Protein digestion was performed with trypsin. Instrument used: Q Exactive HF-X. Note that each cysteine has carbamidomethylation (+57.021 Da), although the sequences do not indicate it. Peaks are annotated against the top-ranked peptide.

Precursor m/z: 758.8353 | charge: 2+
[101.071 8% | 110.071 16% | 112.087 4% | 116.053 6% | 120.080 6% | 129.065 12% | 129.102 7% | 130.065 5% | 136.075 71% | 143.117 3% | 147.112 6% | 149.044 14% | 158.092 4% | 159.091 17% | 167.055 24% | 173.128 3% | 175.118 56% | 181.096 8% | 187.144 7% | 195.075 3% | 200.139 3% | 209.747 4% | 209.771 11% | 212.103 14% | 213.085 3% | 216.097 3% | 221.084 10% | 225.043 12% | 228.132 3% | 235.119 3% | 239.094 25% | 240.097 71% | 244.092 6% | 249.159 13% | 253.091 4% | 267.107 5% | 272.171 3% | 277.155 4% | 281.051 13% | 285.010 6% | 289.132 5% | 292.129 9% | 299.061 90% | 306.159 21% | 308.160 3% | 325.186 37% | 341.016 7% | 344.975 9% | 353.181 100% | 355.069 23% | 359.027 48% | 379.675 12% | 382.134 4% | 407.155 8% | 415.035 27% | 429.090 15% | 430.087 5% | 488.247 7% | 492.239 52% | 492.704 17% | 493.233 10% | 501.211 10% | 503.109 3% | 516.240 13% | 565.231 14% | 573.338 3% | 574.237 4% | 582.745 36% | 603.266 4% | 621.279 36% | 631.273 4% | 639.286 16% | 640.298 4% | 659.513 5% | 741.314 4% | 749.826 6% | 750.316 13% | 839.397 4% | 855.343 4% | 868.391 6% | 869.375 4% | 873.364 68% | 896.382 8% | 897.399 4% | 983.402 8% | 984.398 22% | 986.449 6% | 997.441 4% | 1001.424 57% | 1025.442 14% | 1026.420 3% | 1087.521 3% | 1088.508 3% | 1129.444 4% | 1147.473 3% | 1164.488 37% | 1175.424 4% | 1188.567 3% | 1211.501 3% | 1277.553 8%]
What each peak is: immonium Q at 101.071, immonium H at 110.071, immonium R-NH3 at 112.087, immonium Y at 136.075, y1-NH3 at 158.092, immonium W at 159.091, y1 at 175.118, a2 at 212.103, int QD-CO at 216.097, b2 at 240.097, int QD at 244.092, int LY-CO at 249.159, int DH at 253.091, int HE at 267.107, int LY at 277.155, y2-NH3 at 289.132, int YQ at 292.129, y2 at 306.159, a3 at 325.186, b3 at 353.181, y5(2+) at 379.675, int DHE at 382.134, int YQD at 407.155, a4 at 488.247, y3 at 492.239, y7-NH3(2+) at 492.704, y7(2+) at 501.211, b4 at 516.240, y8-NH3(2+) at 574.237, y8(2+) at 582.745, y4-H2O at 603.266, y4 at 621.279, y9(2+) at 639.286, b6-H2O at 741.314, parent-H2O(2+) at 749.826, parent-NH3(2+) at 750.316, y6-H2O at 855.343, a7 at 868.391, y6 at 873.364, b7 at 896.382, y7-H2O at 983.402, y7-NH3 at 984.398, y7 at 1001.424, b8 at 1025.442, y8-NH3 at 1147.473, y8 at 1164.488, b9 at 1211.501, y9 at 1277.553
Best match: (pyro)-QQLYQDHEWMR (99%)
Mods: cyclisation to pyroglutamate on the N-terminus | Molecular formula: C67H93N19O20S | Monoisotopic mass: 1515.6565 Da | Error: -0.3 ppm | Cleavages seen: 9 of 10 | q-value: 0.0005 | Order not fixed by the main ion series: Q1-Q2